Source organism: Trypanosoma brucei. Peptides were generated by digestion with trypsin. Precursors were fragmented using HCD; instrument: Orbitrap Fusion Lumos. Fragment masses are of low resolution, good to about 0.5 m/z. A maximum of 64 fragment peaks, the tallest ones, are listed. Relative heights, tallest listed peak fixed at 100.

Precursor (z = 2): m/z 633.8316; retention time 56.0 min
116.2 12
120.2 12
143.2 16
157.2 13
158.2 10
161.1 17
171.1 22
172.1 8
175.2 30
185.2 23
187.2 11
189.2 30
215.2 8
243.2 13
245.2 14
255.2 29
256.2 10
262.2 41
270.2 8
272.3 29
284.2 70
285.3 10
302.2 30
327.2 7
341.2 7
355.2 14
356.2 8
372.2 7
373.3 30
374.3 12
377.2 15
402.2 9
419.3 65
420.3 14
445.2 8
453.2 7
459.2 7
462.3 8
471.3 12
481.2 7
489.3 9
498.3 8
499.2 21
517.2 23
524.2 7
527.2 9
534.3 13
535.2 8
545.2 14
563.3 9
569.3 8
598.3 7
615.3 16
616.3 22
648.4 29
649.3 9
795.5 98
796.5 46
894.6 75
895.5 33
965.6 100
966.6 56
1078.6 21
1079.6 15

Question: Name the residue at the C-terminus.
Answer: R, that is, arginine.

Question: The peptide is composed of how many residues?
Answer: Number of residues: 11.

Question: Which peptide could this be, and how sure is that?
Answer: STIAVFNDFPR (99%)

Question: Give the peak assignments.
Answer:
m/z 175.2: y1
m/z 272.3: y2
m/z 419.3: y3
m/z 534.3: y4
m/z 648.4: y5
m/z 795.5: y6
m/z 894.6: y7
m/z 965.6: y8
m/z 1078.6: y9
m/z 189.2: b2
m/z 302.2: b3
m/z 373.3: b4
m/z 157.2: y1-H2O
m/z 255.2: y2-NH3
m/z 171.1: b2-H2O
m/z 284.2: b3-H2O
m/z 355.2: b4-H2O
m/z 161.1: a2
m/z 120.2: Imm-F
m/z 420.3: y3 iso1
m/z 649.3: y5 iso1
m/z 796.5: y6 iso1
m/z 895.5: y7 iso1
m/z 966.6: y8 iso1
m/z 1079.6: y9 iso1